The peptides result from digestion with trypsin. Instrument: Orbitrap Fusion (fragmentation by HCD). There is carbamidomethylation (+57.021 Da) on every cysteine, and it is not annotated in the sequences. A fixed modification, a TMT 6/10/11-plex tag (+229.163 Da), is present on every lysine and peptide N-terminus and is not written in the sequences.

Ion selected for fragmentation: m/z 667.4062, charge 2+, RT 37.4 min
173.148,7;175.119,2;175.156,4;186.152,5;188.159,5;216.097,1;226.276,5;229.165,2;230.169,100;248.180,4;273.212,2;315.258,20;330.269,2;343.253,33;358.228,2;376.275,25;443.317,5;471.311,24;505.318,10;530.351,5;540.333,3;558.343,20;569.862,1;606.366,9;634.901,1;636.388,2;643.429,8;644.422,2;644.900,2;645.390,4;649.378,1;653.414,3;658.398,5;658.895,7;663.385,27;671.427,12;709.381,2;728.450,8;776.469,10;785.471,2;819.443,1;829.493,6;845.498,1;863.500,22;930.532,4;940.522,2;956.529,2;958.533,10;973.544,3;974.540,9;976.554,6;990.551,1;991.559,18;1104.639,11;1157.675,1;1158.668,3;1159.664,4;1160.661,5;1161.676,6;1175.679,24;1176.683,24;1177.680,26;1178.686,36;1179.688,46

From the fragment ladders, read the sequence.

The precursor sits at m/z 667.4062 with charge 2+, so the neutral mass is 1332.798 Da.

The y ions, taken from the C-terminus, build up from water plus a proton (19.018):
y1 376.275: +357.257 = K(+229.16)
y2 505.318: +129.043 = E
y3 606.366: +101.048 = T
y4 663.385: +57.019 = G
y5 776.469: +113.084 = L/I
y6 863.500: +87.031 = S
y7 991.559: +128.059 = Q
Spacing between the final y ion and MH+: 342.25 = L/I with the terminal +229.16

Take a proton (1.007) as the start and read the b series from the N-terminus:
b1 343.253: +342.246 = L/I with the terminal +229.16
b2 471.311: +128.058 = Q
b3 558.343: +87.032 = S
b4 671.427: +113.084 = L/I
b5 728.450: +57.023 = G
b6 829.493: +101.043 = T
b7 958.533: +129.040 = E
What is left from the last b ion to MH+ less water: 357.26 = K(+229.16)

So the match is LQSLGTEK, and its mass works out to 1332.802 Da. Caveat: nothing in these steps tells L from I.

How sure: 99%
What each peak is: whole tag at 230.169 | b1+ at 343.253 | y4+ at 663.385 | y1+ at 376.275 | b2+ at 471.311 | y6+ at 863.500 | a1+ at 315.258 | b3+ at 558.343 | y7+ at 991.559 | b4+ at 671.427 | y5+ at 776.469 | b7+ at 958.533 | y2+ at 505.318 | y3+ at 606.366 | y7-NH3+ at 974.540 | b5+ at 728.450 | a4+ at 643.429 | p-NH3++ at 658.895 | b6+ at 829.493 | a2+ at 443.317 | a3+ at 530.351 | p-H2O++ at 658.398 | b4-H2O+ at 653.414 | b3-H2O+ at 540.333 | y7-H2O+ at 973.544 | b7-H2O+ at 940.522 | internal-QS at 216.097 | y6-H2O+ at 845.498